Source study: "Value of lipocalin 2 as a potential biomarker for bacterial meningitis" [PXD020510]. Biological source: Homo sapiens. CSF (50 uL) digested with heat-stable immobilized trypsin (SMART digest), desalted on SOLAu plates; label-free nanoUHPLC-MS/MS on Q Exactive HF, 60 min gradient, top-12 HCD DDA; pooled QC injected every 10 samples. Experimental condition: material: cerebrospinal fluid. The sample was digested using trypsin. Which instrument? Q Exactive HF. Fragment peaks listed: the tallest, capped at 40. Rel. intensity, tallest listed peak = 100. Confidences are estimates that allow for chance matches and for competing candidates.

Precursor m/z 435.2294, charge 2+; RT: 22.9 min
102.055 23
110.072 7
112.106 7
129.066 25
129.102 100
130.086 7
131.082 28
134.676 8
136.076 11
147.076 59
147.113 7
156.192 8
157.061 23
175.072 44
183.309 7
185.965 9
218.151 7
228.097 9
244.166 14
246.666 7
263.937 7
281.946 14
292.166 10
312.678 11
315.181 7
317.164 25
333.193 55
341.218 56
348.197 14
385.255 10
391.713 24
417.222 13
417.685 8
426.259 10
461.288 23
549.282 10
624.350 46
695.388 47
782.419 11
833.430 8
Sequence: SSAYKWK
Confidence in the match: very strong
Close rivals: -
Mods: none; Share of listed intensity explained: 63%; Taxon: Homo sapiens
Peak labels:
129.102: y1-H2O
147.076: a2
333.193: y2
695.388: y5
624.350: y4
175.072: b2
391.713: y6++
157.061: b2-H2O
461.288: y3
348.197: y5++
782.419: y6
312.678: y4++
136.076: Imm-Y
549.282: int. AYKW
292.166: int. YK
228.097: b3-H2O
130.086: y1-NH3
147.113: y1
315.181: y2-H2O